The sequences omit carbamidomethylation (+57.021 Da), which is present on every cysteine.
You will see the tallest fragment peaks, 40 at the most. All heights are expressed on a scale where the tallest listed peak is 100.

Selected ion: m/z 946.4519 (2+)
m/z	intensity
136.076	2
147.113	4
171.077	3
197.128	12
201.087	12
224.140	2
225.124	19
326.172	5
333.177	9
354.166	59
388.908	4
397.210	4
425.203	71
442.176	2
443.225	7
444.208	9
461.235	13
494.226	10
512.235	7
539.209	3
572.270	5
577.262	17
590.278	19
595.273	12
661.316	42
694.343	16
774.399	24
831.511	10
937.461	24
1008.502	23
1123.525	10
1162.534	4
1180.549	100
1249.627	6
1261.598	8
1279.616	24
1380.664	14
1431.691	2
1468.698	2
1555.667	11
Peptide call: [Gln->pyro-Glu]-QIEASTVGDAYIAEQGEK
Probability correct: 0.99
Also possible: nothing close
Calculated mass: 1890.8847 Da
Mass error: +2.4 ppm
Intensity explained: 90%
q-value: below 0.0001
Source protein: Electron transport complex, RnfABCDGE type, G subunit (rnfG, A0A0B7GRV7)
Protein positions: 65-82
Precursor neutral mass: 1890.889 Da
Assignments:
| m/z | ion |
|---|---|
| 1180.549 | y11 |
| 425.203 | b4 |
| 354.166 | b3 |
| 661.316 | y6 |
| 774.399 | y7 |
| 1279.616 | y12 |
| 937.461 | y8 |
| 1008.502 | y9 |
| 590.278 | y5 |
| 225.124 | b2 |
| 694.343 | b7-H2O |
| 1380.664 | y13 |
| 461.235 | y4 |
| 201.087 | int. EA |
| 197.128 | a2 |
| 595.273 | b6-H2O |
| 494.226 | b5-H2O |
| 1123.525 | y10 |
| 333.177 | y3 |
| 444.208 | y4-NH3 |
| 1261.598 | y12-H2O |
| 512.235 | b5 |
| 443.225 | y4-H2O |
| 572.270 | y5-H2O |
| 326.172 | a3 |
| 147.113 | y1 |
| 1162.534 | y11-H2O |
| 397.210 | a4 |
| 136.076 | immonium Y |

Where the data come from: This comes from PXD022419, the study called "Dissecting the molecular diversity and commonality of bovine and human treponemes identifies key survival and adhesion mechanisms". Sample details: organism: Treponema phagedenis; material: cell pellet. The proteins had been digested by trypsin. For these measurements the instrument was Q Exactive.